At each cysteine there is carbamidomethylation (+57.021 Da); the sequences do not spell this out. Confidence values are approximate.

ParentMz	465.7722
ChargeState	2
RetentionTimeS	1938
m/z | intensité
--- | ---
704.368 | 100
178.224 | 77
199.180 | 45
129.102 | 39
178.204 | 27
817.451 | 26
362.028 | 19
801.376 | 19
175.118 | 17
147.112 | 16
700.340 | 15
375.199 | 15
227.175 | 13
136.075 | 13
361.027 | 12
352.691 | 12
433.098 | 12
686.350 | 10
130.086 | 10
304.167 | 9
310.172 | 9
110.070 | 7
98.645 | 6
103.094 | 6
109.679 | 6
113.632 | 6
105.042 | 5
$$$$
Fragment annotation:
y(1)	175.118
y(3)	375.199
y(5)	704.368
y(5)(2+)	352.691
y(6)	817.451
b(2)	227.175
y(5)-H2O	686.350
a(2)	199.180
Assignment: LLSK[GG]AER
Confidence in the match: very likely, 95%
Other candidates: none in contention
Formula: C39H71N13O13; Intensity explained: 43%; Backbone bonds with an ion: 4 of 6; Neutral mass: 929.530 Da; Order taken from the database: S3-K4, A5-E6

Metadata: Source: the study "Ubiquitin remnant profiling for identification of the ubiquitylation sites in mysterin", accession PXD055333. Sample origin: Homo sapiens. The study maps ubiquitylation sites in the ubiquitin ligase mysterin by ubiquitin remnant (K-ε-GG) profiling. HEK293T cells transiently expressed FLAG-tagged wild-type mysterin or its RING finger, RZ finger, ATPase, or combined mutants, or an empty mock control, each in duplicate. Sample details: strain: HEK293T; material: cells; genotype: mysterin RZ finger mutant (H4509A) overexpression; extract: K-ε-GG ubiquitin remnant peptide enrichment. Protease for the digest: trypsin. Acquired on Orbitrap Fusion Lumos with HCD.